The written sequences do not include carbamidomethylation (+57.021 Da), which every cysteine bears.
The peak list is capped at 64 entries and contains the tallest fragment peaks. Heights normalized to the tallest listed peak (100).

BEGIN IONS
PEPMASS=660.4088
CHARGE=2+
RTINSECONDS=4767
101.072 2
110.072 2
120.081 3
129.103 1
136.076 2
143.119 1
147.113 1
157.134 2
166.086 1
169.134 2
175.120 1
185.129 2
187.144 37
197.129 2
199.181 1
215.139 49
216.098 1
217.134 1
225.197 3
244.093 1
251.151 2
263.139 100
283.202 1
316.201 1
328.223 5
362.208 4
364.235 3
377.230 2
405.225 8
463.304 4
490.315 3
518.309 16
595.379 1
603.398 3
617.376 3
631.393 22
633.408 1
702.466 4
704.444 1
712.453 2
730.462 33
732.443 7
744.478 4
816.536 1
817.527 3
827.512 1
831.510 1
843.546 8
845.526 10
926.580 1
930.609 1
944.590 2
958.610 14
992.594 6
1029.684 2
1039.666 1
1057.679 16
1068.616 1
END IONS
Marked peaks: y1+ (166.086), y2+ (263.139), y3+ (362.208), y9+ (992.594), b2+ (215.139), b3+ (328.223), b6+ (595.379), b7+ (732.443), b8+ (845.526), b9+ (958.610), b10+ (1057.679), b2-H2O+ (197.129), b8-H2O+ (827.512), b10-H2O+ (1039.666), a2+ (187.144), a7+ (704.444), a8+ (817.527), a9+ (930.609), a10+ (1029.684), LH internal (251.151), LHI internal (364.235), PGLH internal (405.225), HIIV internal (463.304), PGLHI internal (518.309), PGLHII internal (631.393), imm(H) (110.072), imm(F) (120.081)
Match: TLLPGLHIIVPF (almost certain)
Modified residues: none
Molecular formula: C66H106N14O14
Calculated monoisotopic mass: 1318.8013 Da
Intensity explained: 78%
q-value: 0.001
Source protein: Protein QmcA (GPY51_11310, A0A6L9JKT9)
Protein positions: 44-55
Taxon: Photorhabdus laumondii
Observed mass: 1318.803 Da
Order taken from the database: T1-L2, P4-L6

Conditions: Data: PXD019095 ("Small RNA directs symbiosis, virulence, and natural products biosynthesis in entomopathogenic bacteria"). Species of origin: Photorhabdus laumondii. Digest: trypsin. Measurements were performed with Q Exactive as the instrument.